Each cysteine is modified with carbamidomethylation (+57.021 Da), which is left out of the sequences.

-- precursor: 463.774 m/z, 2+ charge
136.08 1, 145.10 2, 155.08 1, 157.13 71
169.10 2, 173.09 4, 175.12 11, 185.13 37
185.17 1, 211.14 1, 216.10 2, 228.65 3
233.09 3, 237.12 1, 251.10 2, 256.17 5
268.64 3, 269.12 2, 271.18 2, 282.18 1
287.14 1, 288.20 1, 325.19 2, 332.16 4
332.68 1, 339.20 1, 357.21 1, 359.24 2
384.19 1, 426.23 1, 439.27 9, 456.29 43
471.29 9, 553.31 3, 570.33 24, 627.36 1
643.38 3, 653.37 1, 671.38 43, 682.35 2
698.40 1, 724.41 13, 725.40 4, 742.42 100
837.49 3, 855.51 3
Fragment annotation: 175.12: y1+ +R, 288.20: y2+ +L, 359.24: y3+ +A, 456.29: y4+ +P, 228.65: y4++, 570.33: y5+ +N, 671.38: y6+ +T, 742.42: y7+ +A, 855.51: y8+ +L, 185.13: b2+ +AL, 256.17: b3+ +A, 357.21: b4+ +T, 271.18: y2-NH3+, 439.27: y4-NH3+, 553.31: y5-NH3+, 653.37: y6-H2O+, 724.41: y7-H2O+, 837.49: y8-H2O+, 339.20: b4-H2O+, 157.13: a2+, 145.10: int. AT-CO, 155.08: int. AT-H2O, 169.10: int. PA, 173.09: int. AT, 216.10: int. TN, 269.12: int. ATN-H2O, 282.18: int. PAL, 287.14: int. ATN, 384.19: int. ATNP
Rank 1: ALATNPALR, probability 99%
Modifications: none
Formula: C40H71N13O12
Calculated mass: 925.5345 Da
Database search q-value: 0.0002

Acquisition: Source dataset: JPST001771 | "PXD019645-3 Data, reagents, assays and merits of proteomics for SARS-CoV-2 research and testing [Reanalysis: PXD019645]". Sample details: material: cells. Proteolysis was carried out with trypsin. The instrument in this experiment was Orbitrap Fusion Lumos.